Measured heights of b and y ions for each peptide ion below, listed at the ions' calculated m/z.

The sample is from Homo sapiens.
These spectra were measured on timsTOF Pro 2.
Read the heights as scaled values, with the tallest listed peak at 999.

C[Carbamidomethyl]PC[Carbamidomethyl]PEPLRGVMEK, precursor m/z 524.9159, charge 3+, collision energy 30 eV
258.091 978 b2+
276.155 118 y2+
360.197 376 y6++
418.121 687 b3+
465.266 999 y8++
515.174 333 b4+
529.787 258 y9++
534.242 526 b9++
563.286 451 y5+
578.313 698 y10++
644.217 387 b5+
658.328 269 y11++
706.855 215 y12++
719.387 376 y6+
929.524 419 y8+
1155.619 408 y10+
1166.545 107 b10+

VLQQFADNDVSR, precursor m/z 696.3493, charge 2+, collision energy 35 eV
213.160 492 b2+
262.151 360 y2+
341.218 345 b3+
361.219 73 y3+
469.277 338 b4+
476.246 257 y4+
590.289 933 y5+
616.345 345 b5+
705.316 345 y6+
776.353 176 y7+
923.422 999 y8+
1051.480 478 y9+
1179.539 448 y10+

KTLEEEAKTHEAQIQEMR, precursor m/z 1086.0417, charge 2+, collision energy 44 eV
306.159 583 y2+
676.345 270 y5+
730.362 562 b6+
929.494 624 b8+
1004.483 999 y8+
1141.542 479 y9+
1441.722 291 y12+

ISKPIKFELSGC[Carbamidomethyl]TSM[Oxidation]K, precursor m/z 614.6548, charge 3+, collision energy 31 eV
321.633 699 y5++
381.180 275 y3+
393.660 300 y7++
426.271 337 b4+
472.284 999 b8++
572.342 662 b10++
600.853 824 b11++
642.259 150 y5+
652.305 662 y11++
699.280 961 y6+
708.847 275 y12++
757.373 961 y13++
786.312 337 y7+
814.519 337 b7+
821.421 412 y14++
943.561 150 b8+
1028.439 262 y9+
1143.677 425 b10+
1175.507 375 y10+
1303.602 262 y11+
1461.777 150 b13+

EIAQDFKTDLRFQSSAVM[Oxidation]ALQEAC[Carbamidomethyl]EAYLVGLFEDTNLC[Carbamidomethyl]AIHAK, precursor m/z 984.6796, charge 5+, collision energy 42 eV
314.171 179 b3+
355.209 384 y3+
442.230 897 b4+
468.293 282 y4+
539.330 871 y5+
557.257 320 b5+
636.306 640 y11++
699.361 320 y6+
709.840 141 y12++
766.382 141 y13++
794.893 307 y14++
812.445 282 y7+
844.427 871 y15++
883.939 346 b15++
900.969 500 y16++
919.458 512 b16++
926.488 589 y8+
968.992 525 b17++
982.501 781 y17++
1018.020 551 y18++
1027.535 128 y9+
1042.510 999 b18++
1048.495 154 b9+
1078.028 615 b19++
1082.541 756 y19++
1134.570 295 b20++
1142.562 589 y10+
1161.579 128 b10+
1162.556 768 y20++
1198.075 295 y21++
1198.599 730 b21++
1262.596 141 y22++
1263.121 128 b22++
1271.605 141 y11+
1298.639 359 b23++
1326.625 538 y23++
1383.167 269 y24++
1418.673 384 y12+
1418.686 128 y25++
1588.779 448 y14+
1592.807 538 b13+
1666.302 128 b29++
1687.847 282 y15+

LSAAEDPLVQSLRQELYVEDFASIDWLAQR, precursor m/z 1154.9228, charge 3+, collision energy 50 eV
487.299 764 y4+
587.267 411 b6+
1059.558 999 y9+
1111.563 196 b11+
1129.071 215 b20++
1284.148 509 y21++
1321.654 881 y11+
1338.182 196 b24++
1450.696 470 y12+
1496.264 685 y25++

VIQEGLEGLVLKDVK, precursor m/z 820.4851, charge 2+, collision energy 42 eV
246.181 227 y2+
341.218 947 b3+
361.208 577 y3+
470.261 103 b4+
489.303 433 y4+
527.282 628 b5+
602.387 453 y5+
640.366 227 b6+
701.456 463 y6+
769.409 474 b7+
814.540 227 y7+
826.430 566 b8+
871.561 999 y8+
939.515 443 b9+
1000.604 247 y9+
1038.583 103 b10+
1113.688 360 y10+
1170.709 268 y11+
1299.752 227 y12+
1394.789 309 b13+
1427.810 381 y13+
1493.857 206 b14+

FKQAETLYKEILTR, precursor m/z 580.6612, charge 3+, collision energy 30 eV
276.167 396 y2+
276.171 377 b2+
380.240 189 y6++
502.335 189 y4+
631.377 999 y5+
668.877 528 y11++
732.906 452 y12++
732.909 396 b12++
759.472 471 y6+
818.441 792 b7+
922.536 811 y7+
981.504 528 b8+
1035.620 471 y8+
1336.747 452 y11+

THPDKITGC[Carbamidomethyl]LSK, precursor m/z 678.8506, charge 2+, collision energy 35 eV
239.114 686 b2+
336.167 999 b3+
564.281 349 y5+
692.373 481 b6+
778.413 590 y7+
793.420 156 b7+
906.508 301 y8+
1118.587 650 y10+
1123.556 120 b10+

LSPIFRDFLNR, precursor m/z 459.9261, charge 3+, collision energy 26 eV
402.246 150 y3+
410.725 55 y6++
484.259 294 y7++
540.801 999 y8++
549.314 161 y4+
589.327 594 y9++
602.330 67 b10++
632.844 250 y10++
664.341 55 y5+